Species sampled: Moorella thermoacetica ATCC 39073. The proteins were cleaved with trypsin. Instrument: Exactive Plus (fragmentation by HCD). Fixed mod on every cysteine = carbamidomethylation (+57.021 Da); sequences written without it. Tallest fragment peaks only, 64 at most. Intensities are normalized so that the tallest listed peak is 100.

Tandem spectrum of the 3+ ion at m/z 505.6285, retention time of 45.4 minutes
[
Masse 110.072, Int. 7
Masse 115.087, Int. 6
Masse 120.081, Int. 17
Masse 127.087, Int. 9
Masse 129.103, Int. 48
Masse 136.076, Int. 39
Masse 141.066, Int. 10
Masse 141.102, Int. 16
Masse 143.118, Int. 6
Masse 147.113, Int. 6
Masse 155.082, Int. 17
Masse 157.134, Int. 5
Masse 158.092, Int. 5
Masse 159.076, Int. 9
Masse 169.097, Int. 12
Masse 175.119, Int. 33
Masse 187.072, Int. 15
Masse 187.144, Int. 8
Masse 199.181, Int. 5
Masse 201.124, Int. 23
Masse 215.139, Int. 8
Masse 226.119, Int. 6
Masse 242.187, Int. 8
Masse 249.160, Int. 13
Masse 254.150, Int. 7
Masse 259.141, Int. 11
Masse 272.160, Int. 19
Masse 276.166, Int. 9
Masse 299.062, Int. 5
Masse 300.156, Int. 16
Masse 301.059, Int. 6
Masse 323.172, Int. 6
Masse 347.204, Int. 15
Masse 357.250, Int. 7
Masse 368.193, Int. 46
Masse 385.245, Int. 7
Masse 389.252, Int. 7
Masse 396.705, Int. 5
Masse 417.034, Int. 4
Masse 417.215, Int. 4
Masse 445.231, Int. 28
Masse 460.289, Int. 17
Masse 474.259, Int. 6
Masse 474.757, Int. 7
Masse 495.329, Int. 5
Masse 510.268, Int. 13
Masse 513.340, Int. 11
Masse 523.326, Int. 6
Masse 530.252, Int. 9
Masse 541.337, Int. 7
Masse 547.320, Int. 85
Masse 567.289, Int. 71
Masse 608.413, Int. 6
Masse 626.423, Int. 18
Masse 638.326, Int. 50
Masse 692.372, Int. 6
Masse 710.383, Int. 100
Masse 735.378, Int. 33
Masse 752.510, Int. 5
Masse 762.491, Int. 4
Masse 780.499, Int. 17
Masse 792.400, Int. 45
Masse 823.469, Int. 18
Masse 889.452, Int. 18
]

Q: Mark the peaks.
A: 175.119 is y1, 276.166 is y2, 347.204 is y3, 510.268 is y4, 567.289 is y5, 638.326 is y6, 735.378 is y7, 368.193 is y7^2, 792.400 is y8, 396.705 is y8^2, 889.452 is y9, 445.231 is y9^2, 242.187 is b2, 513.340 is b5, 626.423 is b6, 780.499 is b8, 158.092 is y1-NH3, 259.141 is y2-NH3, 495.329 is b5-H2O, 608.413 is b6-H2O, 762.491 is b8-H2O, 127.087 is PG-CO internal, 141.102 is PA-CO internal, 155.082 is PG internal, 169.097 is PA internal, 187.144 is TL-CO internal, 215.139 is TL internal, 226.119 is GPA internal, 254.150 is TLG-H2O internal, 272.160 is TLG internal, 323.172 is PGPA internal, 385.245 is TLGL internal, 136.076 is Imm-Y

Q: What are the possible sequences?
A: LKTLGLPGPAGYATR [0.98]
Further peaks fit a co-eluting peptide: ADIYSALTR/2 at m/z 505.27, with 187.072 is b2, 300.156 is b3, 389.252 is y3, 460.289 is y4, 547.320 is y5, 710.383 is y6, 823.469 is y7